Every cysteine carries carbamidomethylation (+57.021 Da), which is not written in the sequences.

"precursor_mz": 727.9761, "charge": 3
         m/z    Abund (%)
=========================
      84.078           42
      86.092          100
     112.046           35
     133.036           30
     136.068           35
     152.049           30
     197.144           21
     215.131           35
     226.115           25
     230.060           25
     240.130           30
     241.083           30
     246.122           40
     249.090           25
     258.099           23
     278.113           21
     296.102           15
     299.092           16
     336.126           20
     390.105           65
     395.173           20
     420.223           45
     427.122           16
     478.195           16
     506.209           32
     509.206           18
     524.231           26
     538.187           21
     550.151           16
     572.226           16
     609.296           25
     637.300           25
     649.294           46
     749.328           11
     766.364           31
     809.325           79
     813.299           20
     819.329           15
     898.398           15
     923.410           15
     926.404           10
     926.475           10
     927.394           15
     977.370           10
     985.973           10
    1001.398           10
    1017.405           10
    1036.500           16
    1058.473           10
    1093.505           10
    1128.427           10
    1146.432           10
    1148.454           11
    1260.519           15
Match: IEEQHECYGNICNDCIK
Confidence: good, 90%
Chemical formula: C88H136N26O33S3 | Monoisotopic mass: 2180.8925 Da | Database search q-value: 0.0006 | Taxon: Bacillus subtilis | Precursor neutral mass: 2180.906 Da | Stretches of unproven order: I1-H5, E6-G9, N13-D14, C15-K17
Fragment annotation:
809.325 → y6+
649.294 → y5+
420.223 → y3+
609.296 → a5+
637.300 → b5+
1260.519 → b10+
1146.432 → b9+
1128.427 → b9-H2O+

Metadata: Organism(s): Bacillus subtilis. Recorded for this sample: extract: phosphopeptide enrichment. Enzyme used for proteolysis: trypsin. These spectra were measured on TripleTOF 5600.